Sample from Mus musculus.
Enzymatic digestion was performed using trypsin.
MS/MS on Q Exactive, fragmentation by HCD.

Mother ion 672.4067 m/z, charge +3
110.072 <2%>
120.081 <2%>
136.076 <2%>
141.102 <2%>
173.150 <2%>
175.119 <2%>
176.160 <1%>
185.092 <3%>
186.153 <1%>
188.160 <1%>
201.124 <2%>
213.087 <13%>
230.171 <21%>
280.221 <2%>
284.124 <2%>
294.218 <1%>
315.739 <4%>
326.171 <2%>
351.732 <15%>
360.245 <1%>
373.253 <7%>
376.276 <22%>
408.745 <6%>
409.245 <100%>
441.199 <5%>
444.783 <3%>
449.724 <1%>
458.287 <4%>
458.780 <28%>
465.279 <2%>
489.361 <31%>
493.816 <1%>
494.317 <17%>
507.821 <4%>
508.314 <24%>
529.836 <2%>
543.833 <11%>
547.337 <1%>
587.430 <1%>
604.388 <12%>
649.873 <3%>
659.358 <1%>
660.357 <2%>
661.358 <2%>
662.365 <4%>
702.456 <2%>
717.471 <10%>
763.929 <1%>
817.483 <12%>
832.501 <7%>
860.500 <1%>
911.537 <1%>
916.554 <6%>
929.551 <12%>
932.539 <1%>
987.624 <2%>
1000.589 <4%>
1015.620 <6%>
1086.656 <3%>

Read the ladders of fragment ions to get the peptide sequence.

The 3+ precursor at m/z 672.4067 corresponds to a neutral mass of 2014.198 Da.

From the C-terminus, the y series, with water plus one proton (19.018) as its origin:
y1 376.276: +357.258 = K(+229.16)
y2 489.361: +113.085 = L/I
y3 604.388: +115.027 = D
y4 717.471: +113.083 = L/I
y5 832.501: +115.030 = D
y6 929.551: +97.050 = P
y7 1000.589: +71.038 = A
MH+ exceeds the last y ion by 1014.62, corresponding to an unresolved gap

Here is the b series, read from the N-terminus and starting from a proton (1.007):
b1 587.430: +586.423 = K(+229.16) with the terminal +229.16
b2 702.456: +115.026 = D
b3 817.483: +115.027 = D
b4 916.554: +99.071 = V
b5 1015.620: +99.066 = V
b6 1086.656: +71.036 = A

The matched sequence, (tmt)-K(tmt)DDVVAPDLDLK(tmt), has a theoretical mass of 2014.192 Da. The masses do not tell L from I, so that choice is not read from the ladders.

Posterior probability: 99%
Explained peaks:
y1	376.276
y2	489.361
y3	604.388
y4	717.471
y5	832.501
y6	929.551
y6²⁺	465.279
y7	1000.589
b1	587.430
b1²⁺	294.218
b2	702.456
b2²⁺	351.732
b3	817.483
b3²⁺	409.245
b4	916.554
b4²⁺	458.780
b5	1015.620
b5²⁺	508.314
b6	1086.656
b6²⁺	543.833
b8²⁺	649.873
b10²⁺	763.929
y6-H2O	911.537
a5	987.624
PD-CO internal	185.092
PD internal	213.087
APD internal	284.124
PDL internal	326.171
PDLD internal	441.199
cleaved tag	230.171